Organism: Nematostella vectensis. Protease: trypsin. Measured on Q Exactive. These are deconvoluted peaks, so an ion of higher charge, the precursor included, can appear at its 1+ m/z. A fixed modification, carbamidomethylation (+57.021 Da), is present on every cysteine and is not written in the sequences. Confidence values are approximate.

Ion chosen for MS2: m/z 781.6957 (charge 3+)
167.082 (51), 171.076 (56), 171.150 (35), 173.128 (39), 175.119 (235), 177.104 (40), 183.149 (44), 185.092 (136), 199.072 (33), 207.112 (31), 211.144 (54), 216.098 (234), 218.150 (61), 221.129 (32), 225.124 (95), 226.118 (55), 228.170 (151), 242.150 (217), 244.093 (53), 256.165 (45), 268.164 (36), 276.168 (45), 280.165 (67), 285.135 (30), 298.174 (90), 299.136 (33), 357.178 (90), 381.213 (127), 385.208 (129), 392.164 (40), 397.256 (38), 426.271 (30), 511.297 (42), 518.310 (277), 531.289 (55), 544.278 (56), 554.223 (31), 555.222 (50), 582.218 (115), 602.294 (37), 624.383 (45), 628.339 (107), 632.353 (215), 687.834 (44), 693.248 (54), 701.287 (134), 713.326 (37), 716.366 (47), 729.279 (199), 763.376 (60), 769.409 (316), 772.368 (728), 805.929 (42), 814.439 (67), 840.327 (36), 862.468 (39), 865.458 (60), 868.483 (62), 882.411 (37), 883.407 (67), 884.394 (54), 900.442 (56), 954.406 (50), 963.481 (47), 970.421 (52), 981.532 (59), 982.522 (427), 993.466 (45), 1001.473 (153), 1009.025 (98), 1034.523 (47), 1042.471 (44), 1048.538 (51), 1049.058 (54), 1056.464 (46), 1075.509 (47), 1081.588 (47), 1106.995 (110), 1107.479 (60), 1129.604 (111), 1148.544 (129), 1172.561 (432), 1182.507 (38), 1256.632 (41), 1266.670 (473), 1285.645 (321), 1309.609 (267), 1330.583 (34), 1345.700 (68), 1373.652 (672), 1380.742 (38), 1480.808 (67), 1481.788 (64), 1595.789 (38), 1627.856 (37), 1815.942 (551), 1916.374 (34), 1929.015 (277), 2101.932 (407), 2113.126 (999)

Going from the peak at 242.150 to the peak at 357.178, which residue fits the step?
The peaks are 115.028 apart, matching aspartate (D) with residue mass 115.027.

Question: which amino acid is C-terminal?
K (lysine).

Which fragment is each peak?
218.150 y2 +AK; 381.213 y3 +Y; 544.278 y4 +Y; 772.368 y6 +PM; 1001.473 y8 +TQ; 1148.544 y9 +F; 1373.652 y11 +PQ; 2101.932 y17; 242.150 b2 +IQ; 357.178 b3 +D; 970.421 b8; 883.407 y7-NH3; 1042.471 y17-H2O++; 1106.995 y18-NH3++; 225.124 b2-NH3; 713.326 b12-H2O++; 392.164 PMY internal; 602.294 PQFTQ internal

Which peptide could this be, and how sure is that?
#1 IQDVDDHFPQFTQPMYYAK (confidence 99%)

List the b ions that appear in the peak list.
b2, b3 and b8.

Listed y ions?
y2, y3, y4, y6, y8, y9, y11 and y17.

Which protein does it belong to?
Cadherin 3 (A0A4Y6AD02), residues 567 to 585; it is shared, with other genes numbering 2.